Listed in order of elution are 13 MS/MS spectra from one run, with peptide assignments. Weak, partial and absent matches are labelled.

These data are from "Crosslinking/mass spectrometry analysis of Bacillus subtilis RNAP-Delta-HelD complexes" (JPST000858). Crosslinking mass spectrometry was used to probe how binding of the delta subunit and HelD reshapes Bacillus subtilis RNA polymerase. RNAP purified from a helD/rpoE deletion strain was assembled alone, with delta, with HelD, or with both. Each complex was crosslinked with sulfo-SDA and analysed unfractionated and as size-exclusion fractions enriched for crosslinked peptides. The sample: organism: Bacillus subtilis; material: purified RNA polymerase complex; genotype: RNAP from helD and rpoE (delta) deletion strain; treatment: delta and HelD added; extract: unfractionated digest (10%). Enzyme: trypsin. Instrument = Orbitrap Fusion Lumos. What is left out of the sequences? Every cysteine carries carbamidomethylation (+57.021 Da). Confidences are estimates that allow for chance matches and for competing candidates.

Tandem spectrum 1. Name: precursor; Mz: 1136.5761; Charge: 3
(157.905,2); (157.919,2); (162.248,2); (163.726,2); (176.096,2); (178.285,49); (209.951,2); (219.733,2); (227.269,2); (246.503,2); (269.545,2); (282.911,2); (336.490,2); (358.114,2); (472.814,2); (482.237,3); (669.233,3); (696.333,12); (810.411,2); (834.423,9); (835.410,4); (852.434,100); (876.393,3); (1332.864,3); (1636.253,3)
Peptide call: no reliable match

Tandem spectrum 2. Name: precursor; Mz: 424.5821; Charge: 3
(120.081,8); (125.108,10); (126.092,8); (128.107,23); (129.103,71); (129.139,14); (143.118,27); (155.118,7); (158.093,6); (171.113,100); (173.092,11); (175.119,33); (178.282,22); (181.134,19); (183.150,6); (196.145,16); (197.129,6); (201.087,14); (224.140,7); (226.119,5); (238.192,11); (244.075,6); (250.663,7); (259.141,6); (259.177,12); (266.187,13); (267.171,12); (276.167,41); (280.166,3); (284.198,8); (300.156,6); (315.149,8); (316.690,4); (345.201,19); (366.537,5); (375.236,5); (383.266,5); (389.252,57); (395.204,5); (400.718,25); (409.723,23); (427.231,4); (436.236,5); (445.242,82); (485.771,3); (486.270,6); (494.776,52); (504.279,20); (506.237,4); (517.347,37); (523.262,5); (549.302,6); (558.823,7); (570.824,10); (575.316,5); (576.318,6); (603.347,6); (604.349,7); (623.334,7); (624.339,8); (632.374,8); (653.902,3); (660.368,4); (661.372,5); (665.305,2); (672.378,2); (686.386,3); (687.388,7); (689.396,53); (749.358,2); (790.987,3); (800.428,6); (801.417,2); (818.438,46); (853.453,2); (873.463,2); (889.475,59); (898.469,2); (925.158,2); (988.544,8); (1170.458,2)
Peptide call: [+42.0106]-LKVAELKDWK - leaning; LK[+42.0106]VAELKDWK - doubtful
Identified fragments for the leading candidate: 445.242 y7++ | 129.103 y1-H2O | 889.475 y7 | 689.396 y5 | 494.776 y8++ | 818.438 y6 | 400.718 y6-H2O++ | 409.723 y6++ | 128.107 a1 | 345.201 y5++ | 266.187 b2-H2O | 267.171 b2-NH3 | 988.544 y8 | 284.198 b2 | 558.823 y9++ | 576.318 y4 | 300.156 int. VAE | 800.428 y6-H2O | 436.236 y7-H2O++ | 383.266 b3 | 485.771 y8-H2O++ | 801.417 y6-NH3

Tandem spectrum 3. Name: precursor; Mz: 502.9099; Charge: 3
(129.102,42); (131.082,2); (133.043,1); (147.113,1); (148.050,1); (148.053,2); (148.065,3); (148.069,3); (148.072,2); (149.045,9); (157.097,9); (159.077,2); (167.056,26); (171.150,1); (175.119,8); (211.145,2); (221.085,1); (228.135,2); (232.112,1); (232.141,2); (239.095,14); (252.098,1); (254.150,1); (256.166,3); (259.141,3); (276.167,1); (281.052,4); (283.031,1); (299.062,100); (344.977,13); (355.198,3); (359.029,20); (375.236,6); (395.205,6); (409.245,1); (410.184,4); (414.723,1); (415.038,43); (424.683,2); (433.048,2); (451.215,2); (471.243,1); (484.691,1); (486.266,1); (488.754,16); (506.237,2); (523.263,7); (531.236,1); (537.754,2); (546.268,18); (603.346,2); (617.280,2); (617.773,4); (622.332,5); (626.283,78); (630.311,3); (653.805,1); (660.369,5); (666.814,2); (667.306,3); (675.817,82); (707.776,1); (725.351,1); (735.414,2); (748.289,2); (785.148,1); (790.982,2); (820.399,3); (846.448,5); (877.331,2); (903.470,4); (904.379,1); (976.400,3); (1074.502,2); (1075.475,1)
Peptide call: GVVCDRCGVEVTR - confident
Mods: only the fixed ones
Precursor mass error: -0.0 ppm
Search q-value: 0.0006
Residues the ladder does not order: V9-E10
Identified fragments: 675.817 y11++ | 626.283 y10++ | 129.102 a2 | 546.268 y9++ | 488.754 y8++ | 157.097 b2 | 175.119 y1 | 375.236 y3 | 660.369 y6 | 617.773 y10-NH3++ | 820.399 y7 | 256.166 b3 | 667.306 y11-NH3++ | 259.141 y2-NH3 | 537.754 y9-NH3++ | 603.346 y5 | 1074.502 y9-NH3 | 617.280 y10-H2O++ | 276.167 y2 | 486.266 y4-H2O | 133.043 imm(C(cam)) | 904.379 b8 | 725.351 y12++ | 531.236 int. VCDR

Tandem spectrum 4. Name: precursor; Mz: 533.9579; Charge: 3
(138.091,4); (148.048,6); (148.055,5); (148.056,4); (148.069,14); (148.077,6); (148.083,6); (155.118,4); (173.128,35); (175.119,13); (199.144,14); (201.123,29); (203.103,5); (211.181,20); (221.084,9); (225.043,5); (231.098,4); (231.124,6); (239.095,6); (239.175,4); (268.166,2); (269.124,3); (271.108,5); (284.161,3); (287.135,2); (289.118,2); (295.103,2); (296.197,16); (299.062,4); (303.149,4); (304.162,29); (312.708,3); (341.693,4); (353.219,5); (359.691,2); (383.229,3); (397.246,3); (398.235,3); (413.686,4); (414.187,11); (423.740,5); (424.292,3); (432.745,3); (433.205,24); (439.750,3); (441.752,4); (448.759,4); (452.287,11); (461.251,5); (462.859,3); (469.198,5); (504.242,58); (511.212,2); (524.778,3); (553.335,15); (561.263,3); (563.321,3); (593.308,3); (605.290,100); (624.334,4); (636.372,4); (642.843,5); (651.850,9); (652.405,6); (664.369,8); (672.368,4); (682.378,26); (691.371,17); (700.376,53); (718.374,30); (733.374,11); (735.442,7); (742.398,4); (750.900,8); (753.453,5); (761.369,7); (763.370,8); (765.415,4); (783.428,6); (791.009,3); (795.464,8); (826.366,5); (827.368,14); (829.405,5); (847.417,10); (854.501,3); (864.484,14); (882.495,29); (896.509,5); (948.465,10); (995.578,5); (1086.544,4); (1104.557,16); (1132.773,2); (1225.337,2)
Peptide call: VVEIAPSVSLSDDLR - leaning
Identified fragments: 605.290 y5 | 718.374 y6 | 882.495 b9 | 199.144 b2 | 864.484 b9-H2O | 175.119 y1 | 750.900 y14++ | 795.464 b8 | 995.578 b10 | 303.149 y5++ | 284.161 int. PSV | 854.501 a9 | 359.691 y6++

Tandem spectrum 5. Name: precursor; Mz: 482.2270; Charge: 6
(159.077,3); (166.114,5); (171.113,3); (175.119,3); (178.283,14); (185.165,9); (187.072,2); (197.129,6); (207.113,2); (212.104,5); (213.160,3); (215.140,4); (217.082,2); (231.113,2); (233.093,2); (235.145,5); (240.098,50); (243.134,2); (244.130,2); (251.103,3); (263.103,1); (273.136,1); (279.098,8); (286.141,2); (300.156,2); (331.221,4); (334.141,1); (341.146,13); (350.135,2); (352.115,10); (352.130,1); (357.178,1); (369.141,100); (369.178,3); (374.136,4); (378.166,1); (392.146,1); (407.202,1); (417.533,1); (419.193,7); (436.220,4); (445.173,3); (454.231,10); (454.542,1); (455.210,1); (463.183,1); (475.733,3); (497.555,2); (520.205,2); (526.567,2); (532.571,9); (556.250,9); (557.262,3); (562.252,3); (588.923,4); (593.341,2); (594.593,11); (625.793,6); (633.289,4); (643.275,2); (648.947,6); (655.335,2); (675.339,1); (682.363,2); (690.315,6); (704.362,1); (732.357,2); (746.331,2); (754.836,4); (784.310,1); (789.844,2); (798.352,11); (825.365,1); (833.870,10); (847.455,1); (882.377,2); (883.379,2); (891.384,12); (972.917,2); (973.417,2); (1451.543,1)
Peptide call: GIEFDAVLVYDASEEHYHTEHDRR - confident
Mods: none
Precursor mass error: +0.8 ppm
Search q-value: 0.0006
Residues the ladder does not order: G1-I2, F4-D5, L8-V9, T19-D22
Identified fragments: 891.384 y14++ | 798.352 y12++ | 594.593 y14+++ | 833.870 y13++ | 556.250 y13+++ | 532.571 y12+++ | 690.315 y10++ | 648.947 y15+++ | 625.793 y9++ | 166.114 y2++ | 754.836 y11++ | 374.136 int. EFD-H2O | 633.289 b6 | 331.221 y2 | 557.262 y8++ | 175.119 y1 | 171.113 b2 | 562.252 b5 | 475.733 y7++ | 732.357 b7 | 973.417 y15++ M+1 | 286.141 int. DAV | 882.377 y14-H2O++ | 300.156 b3 | 789.844 y12-NH3++ | 350.135 int. YDA | 972.917 y15++ | 704.362 a7 | 392.146 int. EFD | 463.183 int. EFDA | 417.533 y9+++ | 825.365 y13-NH3++ | 378.166 int. VYD | 407.202 y6++ | 334.141 int. FDA

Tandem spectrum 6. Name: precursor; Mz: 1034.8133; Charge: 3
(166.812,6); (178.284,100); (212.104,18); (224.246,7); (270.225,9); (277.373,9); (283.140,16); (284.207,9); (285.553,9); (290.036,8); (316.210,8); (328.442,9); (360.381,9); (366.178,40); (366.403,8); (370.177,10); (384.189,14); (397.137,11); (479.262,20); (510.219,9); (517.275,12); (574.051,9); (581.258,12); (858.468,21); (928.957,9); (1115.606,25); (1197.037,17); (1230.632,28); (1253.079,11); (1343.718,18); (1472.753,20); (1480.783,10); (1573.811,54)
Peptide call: unassigned

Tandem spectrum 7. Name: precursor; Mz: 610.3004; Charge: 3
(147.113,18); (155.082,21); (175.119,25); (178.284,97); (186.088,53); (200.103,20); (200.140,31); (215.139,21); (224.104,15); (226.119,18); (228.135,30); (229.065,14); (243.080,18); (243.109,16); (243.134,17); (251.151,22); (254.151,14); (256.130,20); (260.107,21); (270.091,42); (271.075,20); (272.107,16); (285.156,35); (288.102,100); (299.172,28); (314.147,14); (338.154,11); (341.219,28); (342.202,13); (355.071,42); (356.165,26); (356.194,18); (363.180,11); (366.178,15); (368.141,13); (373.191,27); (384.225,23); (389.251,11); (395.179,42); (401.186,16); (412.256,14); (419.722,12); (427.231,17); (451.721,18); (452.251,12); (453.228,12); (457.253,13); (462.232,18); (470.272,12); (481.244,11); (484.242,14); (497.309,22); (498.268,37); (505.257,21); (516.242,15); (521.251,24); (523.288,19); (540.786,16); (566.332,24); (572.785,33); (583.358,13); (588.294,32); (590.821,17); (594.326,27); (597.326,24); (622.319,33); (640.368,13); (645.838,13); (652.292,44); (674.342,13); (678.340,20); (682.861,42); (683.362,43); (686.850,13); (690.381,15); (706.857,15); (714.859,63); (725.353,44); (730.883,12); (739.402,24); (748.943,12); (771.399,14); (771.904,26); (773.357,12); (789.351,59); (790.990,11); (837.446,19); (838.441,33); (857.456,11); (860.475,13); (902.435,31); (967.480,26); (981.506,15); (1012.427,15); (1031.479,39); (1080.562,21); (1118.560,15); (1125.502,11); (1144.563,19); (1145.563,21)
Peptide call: no confident match

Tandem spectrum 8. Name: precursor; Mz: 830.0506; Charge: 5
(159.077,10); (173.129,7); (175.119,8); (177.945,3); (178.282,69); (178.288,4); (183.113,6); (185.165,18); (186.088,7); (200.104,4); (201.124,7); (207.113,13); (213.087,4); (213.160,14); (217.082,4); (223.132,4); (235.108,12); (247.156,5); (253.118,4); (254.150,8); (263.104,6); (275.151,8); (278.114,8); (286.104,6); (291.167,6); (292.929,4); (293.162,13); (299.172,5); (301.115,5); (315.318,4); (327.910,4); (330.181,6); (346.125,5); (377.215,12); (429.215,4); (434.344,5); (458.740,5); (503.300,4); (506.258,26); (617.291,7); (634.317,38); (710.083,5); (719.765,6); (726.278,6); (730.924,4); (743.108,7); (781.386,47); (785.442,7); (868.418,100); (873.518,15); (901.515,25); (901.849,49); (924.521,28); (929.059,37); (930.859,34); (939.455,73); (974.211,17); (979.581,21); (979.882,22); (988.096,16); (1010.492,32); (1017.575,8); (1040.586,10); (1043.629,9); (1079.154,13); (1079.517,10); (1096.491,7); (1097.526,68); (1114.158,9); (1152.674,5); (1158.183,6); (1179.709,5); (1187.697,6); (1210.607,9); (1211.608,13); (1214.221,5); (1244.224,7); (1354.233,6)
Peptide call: VLLEGNRPATGRPVLLGITKASLETDSFLSAASFQETTR - fairly confident
Mods: none
Precursor mass error: +1.1 ppm
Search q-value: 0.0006
Residues the ladder does not order: V1-L2, L3-V14, L15-I18, S22-D26, S27-F28
Identified fragments: 868.418 y7 | 939.455 y8 | 1097.526 y10 | 901.849 b26+++ M+1 | 781.386 y6 | 634.317 y5 | 929.059 b18++ | 1010.492 y9 | 506.258 y4 | 901.515 b26+++ | 979.581 b19++ | 185.165 a2 | 213.160 b2 | 1211.608 y11 M+1 | 207.113 int. SF-CO | 1079.154 b21++ | 377.215 y3 | 235.108 int. SF | 1079.517 y10-H2O | 159.077 int. TG | 1043.629 b20++ | 1210.607 y11 | 1114.158 b22-NH3++ | 175.119 y1 | 201.124 int. SL | 617.291 y5-NH3 | 173.129 int. SL-CO | 183.113 int. SL-H2O | 719.765 b21+++ | 346.125 int. ETD | 301.115 int. EGN | 730.924 b14++ | 217.082 int. TD

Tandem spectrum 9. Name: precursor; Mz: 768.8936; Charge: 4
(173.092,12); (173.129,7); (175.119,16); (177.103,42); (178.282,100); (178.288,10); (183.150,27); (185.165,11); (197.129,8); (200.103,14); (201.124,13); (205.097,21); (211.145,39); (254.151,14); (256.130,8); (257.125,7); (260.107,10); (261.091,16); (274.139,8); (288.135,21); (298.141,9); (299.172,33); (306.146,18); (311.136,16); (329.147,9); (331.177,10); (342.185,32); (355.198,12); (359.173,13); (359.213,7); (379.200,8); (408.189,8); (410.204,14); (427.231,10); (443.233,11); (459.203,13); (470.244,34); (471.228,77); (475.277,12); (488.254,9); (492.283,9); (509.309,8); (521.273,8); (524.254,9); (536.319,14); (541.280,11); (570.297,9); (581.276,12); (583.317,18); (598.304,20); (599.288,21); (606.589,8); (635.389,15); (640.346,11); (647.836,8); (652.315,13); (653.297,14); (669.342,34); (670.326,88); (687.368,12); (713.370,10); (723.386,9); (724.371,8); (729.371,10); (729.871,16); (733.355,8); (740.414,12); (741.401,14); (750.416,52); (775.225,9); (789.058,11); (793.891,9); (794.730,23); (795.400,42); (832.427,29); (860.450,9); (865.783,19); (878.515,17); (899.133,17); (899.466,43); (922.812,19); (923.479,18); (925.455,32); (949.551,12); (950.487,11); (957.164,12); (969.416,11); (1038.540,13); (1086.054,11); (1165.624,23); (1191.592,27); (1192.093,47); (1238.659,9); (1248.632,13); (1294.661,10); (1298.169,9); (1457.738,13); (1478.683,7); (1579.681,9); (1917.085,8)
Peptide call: GYSATVIPNRGAWLEYETDAKDVVYVR - fairly confident
Mods: none
Precursor mass error: +3.3 ppm
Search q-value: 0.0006
Residues the ladder does not order: G1-L14, T18-D19, V24-V26
Identified fragments: 750.416 y6 | 1165.624 y10 | 583.317 y10++ | 878.515 y7 | 175.119 y1 | 729.871 y12++ M+1 | 635.389 y5 | 536.319 y4 | 1457.738 y12 | 475.277 y8++ | 949.551 y8 | 729.371 y12++ | 1294.661 y11 | 793.891 y13++ | 521.273 b10-H2O++ | 647.836 y11++

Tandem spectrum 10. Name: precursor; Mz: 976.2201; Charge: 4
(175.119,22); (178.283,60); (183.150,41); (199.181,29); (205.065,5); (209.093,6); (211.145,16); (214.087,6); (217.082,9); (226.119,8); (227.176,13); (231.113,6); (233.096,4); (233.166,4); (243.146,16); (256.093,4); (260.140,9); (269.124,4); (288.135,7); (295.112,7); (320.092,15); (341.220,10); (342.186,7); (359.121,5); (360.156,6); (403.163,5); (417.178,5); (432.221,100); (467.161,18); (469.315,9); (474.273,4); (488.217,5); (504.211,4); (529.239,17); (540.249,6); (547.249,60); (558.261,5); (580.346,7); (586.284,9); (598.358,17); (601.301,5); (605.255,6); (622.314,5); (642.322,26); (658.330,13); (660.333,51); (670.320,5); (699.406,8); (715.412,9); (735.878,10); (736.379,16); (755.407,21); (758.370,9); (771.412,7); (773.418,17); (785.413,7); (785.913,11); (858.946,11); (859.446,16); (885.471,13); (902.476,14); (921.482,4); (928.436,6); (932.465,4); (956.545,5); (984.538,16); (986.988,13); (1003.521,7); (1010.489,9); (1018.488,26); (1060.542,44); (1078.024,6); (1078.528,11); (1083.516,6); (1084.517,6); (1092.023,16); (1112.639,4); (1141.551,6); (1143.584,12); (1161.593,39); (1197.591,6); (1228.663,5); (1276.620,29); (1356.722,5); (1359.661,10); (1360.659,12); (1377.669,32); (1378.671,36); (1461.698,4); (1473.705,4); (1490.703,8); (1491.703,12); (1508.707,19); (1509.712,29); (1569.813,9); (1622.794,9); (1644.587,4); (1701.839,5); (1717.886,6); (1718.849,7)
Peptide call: LINKETGEVKDHDVFM[+15.9949]GDFPIM[+15.9949]TDTGTFIISGADR - fairly confident
Mods: oxidation on M16 and oxidation on M22
Precursor mass error: -1.0 ppm
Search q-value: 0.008
Residues the ladder does not order: G7-E8, D11-D34
Identified fragments: 199.181 a2 | 175.119 y1 | 598.358 b5 | 984.538 b9 | 227.176 b2 | 885.471 b8 | 341.220 b3 | 469.315 b4 | 699.406 b6 | 580.346 b5-H2O | 601.301 y6-NH3 | 956.545 a9 | 1112.639 b10

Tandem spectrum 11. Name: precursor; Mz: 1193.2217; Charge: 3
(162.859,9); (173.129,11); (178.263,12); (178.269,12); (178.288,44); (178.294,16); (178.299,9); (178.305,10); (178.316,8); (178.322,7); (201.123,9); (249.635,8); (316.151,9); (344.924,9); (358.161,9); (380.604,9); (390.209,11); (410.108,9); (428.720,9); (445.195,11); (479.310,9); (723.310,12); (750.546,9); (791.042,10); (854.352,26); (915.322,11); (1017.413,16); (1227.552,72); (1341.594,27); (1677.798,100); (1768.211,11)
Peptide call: no reliable match

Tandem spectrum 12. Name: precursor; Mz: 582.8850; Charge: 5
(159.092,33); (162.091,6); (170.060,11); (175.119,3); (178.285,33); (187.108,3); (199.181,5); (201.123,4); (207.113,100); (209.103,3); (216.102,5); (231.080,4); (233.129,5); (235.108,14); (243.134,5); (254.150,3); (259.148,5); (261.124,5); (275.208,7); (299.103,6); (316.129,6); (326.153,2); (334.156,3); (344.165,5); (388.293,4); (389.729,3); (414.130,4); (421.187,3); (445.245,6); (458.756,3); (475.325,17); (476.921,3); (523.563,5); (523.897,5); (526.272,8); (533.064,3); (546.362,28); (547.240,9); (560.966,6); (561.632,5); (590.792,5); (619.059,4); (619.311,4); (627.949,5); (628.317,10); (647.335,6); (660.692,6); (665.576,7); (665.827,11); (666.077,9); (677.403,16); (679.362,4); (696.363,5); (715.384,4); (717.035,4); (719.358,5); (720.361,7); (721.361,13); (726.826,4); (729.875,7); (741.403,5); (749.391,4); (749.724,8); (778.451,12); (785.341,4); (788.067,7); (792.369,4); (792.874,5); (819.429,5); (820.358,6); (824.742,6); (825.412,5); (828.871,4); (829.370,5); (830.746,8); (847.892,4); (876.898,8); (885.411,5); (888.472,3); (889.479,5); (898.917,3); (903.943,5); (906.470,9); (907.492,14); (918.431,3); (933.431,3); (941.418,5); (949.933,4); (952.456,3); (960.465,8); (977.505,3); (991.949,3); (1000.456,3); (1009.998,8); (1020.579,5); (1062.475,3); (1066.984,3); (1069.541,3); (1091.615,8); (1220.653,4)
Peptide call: none found

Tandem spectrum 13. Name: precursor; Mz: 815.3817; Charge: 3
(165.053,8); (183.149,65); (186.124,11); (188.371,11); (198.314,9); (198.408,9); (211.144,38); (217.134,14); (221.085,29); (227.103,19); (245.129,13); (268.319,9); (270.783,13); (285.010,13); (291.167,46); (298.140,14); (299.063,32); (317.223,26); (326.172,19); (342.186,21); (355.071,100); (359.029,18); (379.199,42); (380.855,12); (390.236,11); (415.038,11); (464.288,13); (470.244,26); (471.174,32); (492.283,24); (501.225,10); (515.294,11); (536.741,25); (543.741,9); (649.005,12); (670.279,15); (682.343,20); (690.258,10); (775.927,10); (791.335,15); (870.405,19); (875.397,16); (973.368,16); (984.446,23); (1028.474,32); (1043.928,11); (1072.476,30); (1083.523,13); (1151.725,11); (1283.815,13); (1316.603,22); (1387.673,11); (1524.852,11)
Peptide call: unassigned